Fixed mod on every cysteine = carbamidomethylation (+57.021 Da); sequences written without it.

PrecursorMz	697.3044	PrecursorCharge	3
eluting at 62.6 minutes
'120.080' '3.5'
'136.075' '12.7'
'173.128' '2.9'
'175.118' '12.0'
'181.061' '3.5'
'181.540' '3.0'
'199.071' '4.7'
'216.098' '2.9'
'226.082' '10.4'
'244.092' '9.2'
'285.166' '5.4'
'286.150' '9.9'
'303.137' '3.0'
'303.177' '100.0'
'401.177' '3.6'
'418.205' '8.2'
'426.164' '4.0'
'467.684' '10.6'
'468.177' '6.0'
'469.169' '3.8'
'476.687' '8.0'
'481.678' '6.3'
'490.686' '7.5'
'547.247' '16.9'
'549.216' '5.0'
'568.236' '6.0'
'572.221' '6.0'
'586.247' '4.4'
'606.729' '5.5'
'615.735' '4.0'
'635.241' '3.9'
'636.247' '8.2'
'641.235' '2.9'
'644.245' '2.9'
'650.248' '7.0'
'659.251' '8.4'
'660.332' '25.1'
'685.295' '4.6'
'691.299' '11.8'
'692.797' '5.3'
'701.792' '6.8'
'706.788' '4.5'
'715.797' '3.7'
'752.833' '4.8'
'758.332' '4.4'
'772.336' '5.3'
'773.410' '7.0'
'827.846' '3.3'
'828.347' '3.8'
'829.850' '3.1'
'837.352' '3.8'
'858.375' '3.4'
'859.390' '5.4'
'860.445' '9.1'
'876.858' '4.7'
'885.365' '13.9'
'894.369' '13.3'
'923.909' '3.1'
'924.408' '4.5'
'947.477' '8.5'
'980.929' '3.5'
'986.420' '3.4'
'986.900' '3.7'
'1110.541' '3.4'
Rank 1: ENENVINEYSSILEDQR with a calcium ion in place of two protons (+37.947 Da) (unlocalised) - 90%
Protein's organism: Mus musculus
Assigned peaks:
'120.080' '3.5' ?
'136.075' '12.7' imm. Y
'173.128' '2.9' ?
'175.118' '12.0' y1
'181.061' '3.5' ?
'181.540' '3.0' ?
'199.071' '4.7' ?
'216.098' '2.9' a2
'226.082' '10.4' b2-H2O
'244.092' '9.2' b2
'285.166' '5.4' y2-H2O
'286.150' '9.9' y2-NH3
'303.137' '3.0' ?
'303.177' '100.0' y2
'401.177' '3.6' y3-NH3
'418.205' '8.2' y3
'426.164' '4.0' ?
'467.684' '10.6' ?
'468.177' '6.0' ?
'469.169' '3.8' b4-H2O
'476.687' '8.0' ?
'481.678' '6.3' ?
'490.686' '7.5' ?
'547.247' '16.9' y4
'549.216' '5.0' ?
'568.236' '6.0' b5-H2O
'572.221' '6.0' ?
'586.247' '4.4' b5
'606.729' '5.5' ?
'615.735' '4.0' ?
'635.241' '3.9' ?
'636.247' '8.2' ?
'641.235' '2.9' ?
'644.245' '2.9' ?
'650.248' '7.0' ?
'659.251' '8.4' ?
'660.332' '25.1' y5
'685.295' '4.6' ?
'691.299' '11.8' prec-H2O^3
'692.797' '5.3' ?
'701.792' '6.8' ?
'706.788' '4.5' ?
'715.797' '3.7' ?
'752.833' '4.8' y12^2
'758.332' '4.4' ?
'772.336' '5.3' ?
'773.410' '7.0' y6
'827.846' '3.3' ?
'828.347' '3.8' ?
'829.850' '3.1' ?
'837.352' '3.8' ?
'858.375' '3.4' ?
'859.390' '5.4' y14^2
'860.445' '9.1' y7
'876.858' '4.7' ?
'885.365' '13.9' ?
'894.369' '13.3' ?
'923.909' '3.1' y15^2
'924.408' '4.5' y15^2 iso1
'947.477' '8.5' y8
'980.929' '3.5' y16^2
'986.420' '3.4' ?
'986.900' '3.7' ?
'1110.541' '3.4' y9

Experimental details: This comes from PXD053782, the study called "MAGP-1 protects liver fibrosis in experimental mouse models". Sample organism: Mus musculus. The sample: material: liver extracellular matrix scaffold; genotype: wild type (Mfap2+/+ littermate); treatment: carbon tetrachloride (CCl4) injection; time: 8 weeks of CCl4; extract: decellularized insoluble matrix, in-solution digest. Enzymatic digestion was performed using trypsin. The instrument was LTQ Orbitrap Elite, and the fragmentation method was HCD.